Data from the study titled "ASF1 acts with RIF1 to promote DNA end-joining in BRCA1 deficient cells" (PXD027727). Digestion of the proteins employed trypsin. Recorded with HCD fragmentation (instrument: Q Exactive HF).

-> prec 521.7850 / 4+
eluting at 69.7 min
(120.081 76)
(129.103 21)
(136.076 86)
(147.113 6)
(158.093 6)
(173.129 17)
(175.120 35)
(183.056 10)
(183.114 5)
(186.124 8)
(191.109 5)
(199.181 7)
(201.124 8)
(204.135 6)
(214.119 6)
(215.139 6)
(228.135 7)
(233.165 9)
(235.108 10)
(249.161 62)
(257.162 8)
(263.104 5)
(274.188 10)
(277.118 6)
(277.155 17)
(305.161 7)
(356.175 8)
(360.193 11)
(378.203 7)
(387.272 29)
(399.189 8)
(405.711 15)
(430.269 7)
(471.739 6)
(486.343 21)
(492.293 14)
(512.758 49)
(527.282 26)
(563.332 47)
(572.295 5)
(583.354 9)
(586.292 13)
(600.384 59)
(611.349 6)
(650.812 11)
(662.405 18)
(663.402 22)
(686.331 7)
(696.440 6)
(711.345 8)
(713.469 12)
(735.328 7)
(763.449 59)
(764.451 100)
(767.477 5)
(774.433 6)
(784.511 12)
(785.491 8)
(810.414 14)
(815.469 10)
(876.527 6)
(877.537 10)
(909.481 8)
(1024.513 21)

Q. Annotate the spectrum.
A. {"175.12": "y1", "274.19": "y2", "387.27": "y3", "486.34": "y4", "600.38": "y5", "713.47": "y6", "784.51": "y7", "186.12": "b2", "711.35": "b7", "356.18": "b7 2+", "810.41": "b8", "405.71": "b8 2+", "909.48": "b9", "1024.51": "b10", "512.76": "b10 2+", "586.29": "b11 2+", "650.81": "b12 2+", "686.33": "b13 2+", "158.09": "y1-NH3", "257.16": "y2-NH3", "583.35": "y5-NH3", "696.44": "y6-NH3", "767.48": "y7-NH3", "399.19": "b4-NH3", "214.12": "internal NV", "228.14": "internal LN", "235.11": "internal DF-CO", "263.10": "internal DF", "277.12": "internal FE", "120.08": "imm. F"}

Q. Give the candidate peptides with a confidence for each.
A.
1. KGETHSAVVDFEALNVIVR, probability 99%